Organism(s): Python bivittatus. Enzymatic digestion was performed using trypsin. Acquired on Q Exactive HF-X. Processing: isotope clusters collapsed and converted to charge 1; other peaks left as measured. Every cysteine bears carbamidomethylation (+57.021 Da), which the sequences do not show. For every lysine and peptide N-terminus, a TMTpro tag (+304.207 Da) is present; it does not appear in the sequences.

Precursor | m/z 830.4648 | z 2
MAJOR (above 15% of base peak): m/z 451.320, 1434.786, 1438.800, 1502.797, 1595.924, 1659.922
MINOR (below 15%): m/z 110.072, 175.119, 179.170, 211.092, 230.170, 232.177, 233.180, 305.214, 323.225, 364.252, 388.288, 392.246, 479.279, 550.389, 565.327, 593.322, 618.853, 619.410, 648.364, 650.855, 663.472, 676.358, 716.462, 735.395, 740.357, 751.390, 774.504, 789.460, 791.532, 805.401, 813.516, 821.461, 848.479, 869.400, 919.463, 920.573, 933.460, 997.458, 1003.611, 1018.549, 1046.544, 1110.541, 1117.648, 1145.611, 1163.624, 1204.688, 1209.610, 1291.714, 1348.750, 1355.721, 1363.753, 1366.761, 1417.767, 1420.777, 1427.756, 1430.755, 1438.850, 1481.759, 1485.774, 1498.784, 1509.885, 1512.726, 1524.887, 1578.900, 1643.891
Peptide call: SSNM(ox)EQLVK
How sure: 99%
Formula: C58[13C]14H124N14[15N]4O23S; Calculated monoisotopic mass: 1658.9159 Da; Precursor error: -0.5 ppm; Bonds covered: 8 of 8; Protein: Myosin heavy chain, cardiac muscle isoform isoform X3 (LOC103050634, A0A9F2QWV4); Protein positions: 1322-1330; Species: Python bivittatus; Measured neutral mass: 1658.915 Da; Order not shown by the fragments: none
Explained peaks: {"305.214": "cleaved tag", "364.252": "a(1)+", "392.246": "b(1)+", "451.320": "y(1)+", "479.279": "b(2)+", "550.389": "y(2)+", "565.327": "a(3)+", "593.322": "b(3)+", "663.472": "y(3)+", "676.358": "b(4)-CH4SO+", "740.357": "b(4)+", "774.504": "y(4)-NH3+", "791.532": "y(4)+", "805.401": "b(5)-CH4SO+", "821.461": "precursor-H2O++", "869.400": "b(5)+", "920.573": "y(5)+", "933.460": "b(6)-CH4SO+", "997.458": "b(6)+", "1003.611": "y(6)-CH4SO+", "1046.544": "b(7)-CH4SO+", "1110.541": "b(7)+", "1117.648": "y(7)-CH4SO+", "1145.611": "b(8)-CH4SO+", "1204.688": "y(8)-CH4SO+", "1209.610": "b(8)+", "1659.922": "precursor+"}